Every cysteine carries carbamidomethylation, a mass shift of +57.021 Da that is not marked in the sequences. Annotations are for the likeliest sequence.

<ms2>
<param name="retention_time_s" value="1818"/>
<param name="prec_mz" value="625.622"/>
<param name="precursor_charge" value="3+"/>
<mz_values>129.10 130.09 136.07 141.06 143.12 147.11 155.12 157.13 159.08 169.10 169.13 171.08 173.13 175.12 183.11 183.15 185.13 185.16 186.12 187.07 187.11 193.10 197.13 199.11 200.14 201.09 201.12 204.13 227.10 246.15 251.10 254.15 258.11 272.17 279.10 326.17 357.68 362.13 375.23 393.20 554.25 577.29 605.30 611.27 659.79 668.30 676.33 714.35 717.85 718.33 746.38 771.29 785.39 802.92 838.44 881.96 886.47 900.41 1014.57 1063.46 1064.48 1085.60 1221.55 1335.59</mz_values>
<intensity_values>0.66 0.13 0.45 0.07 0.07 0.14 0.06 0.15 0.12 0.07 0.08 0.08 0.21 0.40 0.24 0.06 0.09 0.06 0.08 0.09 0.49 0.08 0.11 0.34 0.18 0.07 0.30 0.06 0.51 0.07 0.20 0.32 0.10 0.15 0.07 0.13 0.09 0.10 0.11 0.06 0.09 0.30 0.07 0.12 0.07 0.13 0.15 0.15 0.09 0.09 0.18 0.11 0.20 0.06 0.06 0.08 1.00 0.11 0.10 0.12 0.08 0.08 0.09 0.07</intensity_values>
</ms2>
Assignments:
y1: 175.12
y3: 375.23
y5: 577.29
y6: 714.35
y6^2: 357.68
y7: 785.39
y7^2: 393.20
y8: 900.41
y9: 1063.46
y11: 1221.55
y11^2: 611.27
y12: 1335.59
y12^2: 668.30
y15^3: 554.25
y12-17^2: 659.79
a2: 187.11
int. VPE: 326.17
Imm-Y: 136.07
Assignment: DVPEVNGTYDAHSDTVR
Confidence: 99%
Modified residues: none; Molecular formula: C78H119N23O31; Calculated mass: 1873.8442 Da; Intensity explained: 30%; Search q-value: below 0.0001; From protein: 2-oxoacid dehydrogenase acyltransferase catalytic domain-containing protein (PTTT1_LOCUS40172, A0A8J9TUD3); Protein's organism: Phaeodactylum tricornutum; Precursor neutral mass: 1873.844 Da

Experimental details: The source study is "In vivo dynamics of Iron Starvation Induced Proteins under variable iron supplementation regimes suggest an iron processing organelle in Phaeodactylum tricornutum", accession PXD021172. Taxonomy: Phaeodactylum tricornutum. Experimental condition: material: cells. Peptides were produced with trypsin as the protease. MS instrument: Q Exactive Plus.